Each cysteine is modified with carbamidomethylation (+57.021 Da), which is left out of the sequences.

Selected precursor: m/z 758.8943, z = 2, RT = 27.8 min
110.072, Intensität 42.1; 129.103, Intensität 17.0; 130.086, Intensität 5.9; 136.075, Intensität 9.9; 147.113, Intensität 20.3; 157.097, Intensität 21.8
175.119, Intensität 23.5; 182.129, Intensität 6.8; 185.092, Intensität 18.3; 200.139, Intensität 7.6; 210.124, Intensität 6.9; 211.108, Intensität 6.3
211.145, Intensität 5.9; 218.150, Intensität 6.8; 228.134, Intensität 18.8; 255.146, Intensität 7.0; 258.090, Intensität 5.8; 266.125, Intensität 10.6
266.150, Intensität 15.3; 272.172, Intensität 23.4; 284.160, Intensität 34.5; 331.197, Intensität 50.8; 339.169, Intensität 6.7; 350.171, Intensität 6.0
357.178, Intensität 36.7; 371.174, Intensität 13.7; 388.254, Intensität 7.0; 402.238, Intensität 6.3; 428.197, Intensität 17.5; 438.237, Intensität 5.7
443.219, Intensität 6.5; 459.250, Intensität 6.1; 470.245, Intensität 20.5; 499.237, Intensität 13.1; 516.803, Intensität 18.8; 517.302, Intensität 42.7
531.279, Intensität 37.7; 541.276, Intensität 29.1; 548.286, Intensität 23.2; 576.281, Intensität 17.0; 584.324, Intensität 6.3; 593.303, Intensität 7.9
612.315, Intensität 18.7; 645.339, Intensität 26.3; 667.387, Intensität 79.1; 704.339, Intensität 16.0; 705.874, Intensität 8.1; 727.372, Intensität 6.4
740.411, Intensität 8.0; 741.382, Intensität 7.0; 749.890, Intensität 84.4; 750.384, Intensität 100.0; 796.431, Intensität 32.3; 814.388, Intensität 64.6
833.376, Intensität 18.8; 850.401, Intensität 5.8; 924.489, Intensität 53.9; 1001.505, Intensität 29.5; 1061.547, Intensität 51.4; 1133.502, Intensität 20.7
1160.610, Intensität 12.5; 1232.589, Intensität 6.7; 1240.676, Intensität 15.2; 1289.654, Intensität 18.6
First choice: QVEVHQEPGAAVPR (confident)
Monoisotopic mass: 1515.7794 Da; Precursor mass error: -3.5 ppm; Explained intensity: 55%; Bond coverage: 8 of 13; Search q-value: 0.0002; Protein: Solute carrier family 38 member 10 (SLC38A10, Q9HBR0); Location: 747-760; Precursor neutral mass: 1515.774 Da
Peaks accounted for: 175.119 y1, 272.172 y2, 667.387 y7, 796.431 y8, 924.489 y9, 1061.547 y10, 531.279 y10^2, 1160.610 y11, 1289.654 y12, 645.339 y12^2, 228.134 b2, 357.178 b3, 593.303 b5, 850.401 b7, 255.146 y2-NH3, 210.124 b2-H2O, 211.108 b2-NH3, 339.169 b3-H2O, 438.237 b4-H2O, 576.281 b5-NH3, 704.339 b6-NH3, 833.376 b7-NH3, 200.139 a2, 749.890 p-H2O^2, 750.384 p-NH3^2, 266.125 HQ internal, 110.072 immonium H

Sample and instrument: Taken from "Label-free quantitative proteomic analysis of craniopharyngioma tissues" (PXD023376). Species of origin: Homo sapiens. Sample details: material: tumor tissue; clinical group: adamantinomatous craniopharyngioma. Protease: trypsin. Instrument and fragmentation method: Q Exactive Plus, HCD.